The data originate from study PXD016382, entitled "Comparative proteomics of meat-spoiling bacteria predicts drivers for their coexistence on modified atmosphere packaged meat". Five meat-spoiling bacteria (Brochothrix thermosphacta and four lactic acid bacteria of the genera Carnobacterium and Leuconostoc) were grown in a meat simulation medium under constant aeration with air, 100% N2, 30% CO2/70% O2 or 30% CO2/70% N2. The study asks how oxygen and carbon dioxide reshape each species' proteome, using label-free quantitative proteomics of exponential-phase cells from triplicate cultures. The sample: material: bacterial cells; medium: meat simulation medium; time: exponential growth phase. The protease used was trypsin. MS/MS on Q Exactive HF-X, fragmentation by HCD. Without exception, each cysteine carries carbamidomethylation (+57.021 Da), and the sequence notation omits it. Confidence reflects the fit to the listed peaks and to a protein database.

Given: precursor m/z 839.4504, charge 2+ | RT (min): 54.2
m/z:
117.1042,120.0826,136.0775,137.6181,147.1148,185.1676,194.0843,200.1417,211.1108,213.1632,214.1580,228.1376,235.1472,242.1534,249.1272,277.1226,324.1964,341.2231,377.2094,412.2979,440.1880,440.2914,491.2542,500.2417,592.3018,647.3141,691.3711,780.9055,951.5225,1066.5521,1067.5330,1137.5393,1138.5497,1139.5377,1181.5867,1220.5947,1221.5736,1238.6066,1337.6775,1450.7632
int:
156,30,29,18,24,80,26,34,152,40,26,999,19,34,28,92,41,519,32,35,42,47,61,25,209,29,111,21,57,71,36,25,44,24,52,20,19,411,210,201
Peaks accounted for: 147.1148 -> y1+, 377.2094 -> y3+, 491.2542 -> y4+, 592.3018 -> y5+, 691.3711 -> y6+, 951.5225 -> y8+, 1066.5521 -> y9+, 1181.5867 -> y10+, 1238.6066 -> y11+, 1337.6775 -> y12+, 1450.7632 -> y13+, 228.1376 -> b2+, 341.2231 -> b3+, 440.2914 -> b4+, 1220.5947 -> y11-H2O+, 1221.5736 -> y11-NH3+, 780.9055 -> y14-H2O++, 211.1108 -> b2-NH3+, 324.1964 -> b3-NH3+, 200.1417 -> a2+, 412.2979 -> a4+, 185.1676 -> internal-LV-CO, 213.1632 -> internal-LV, 214.1580 -> internal-QL-CO, 242.1534 -> internal-QL, 120.0826 -> immonium F
Sequences that fit: {"VQLVGDDLFVTNTEK": "confident, 99%"}
Mods: none
Chemical formula: C74H120N18O26
Calculated mass: 1676.8621 Da
Intensity explained: 86%
Cleavages seen: 11 of 14
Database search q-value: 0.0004
Residues the ladder does not order: V1-Q2, L8-F9, T13-E14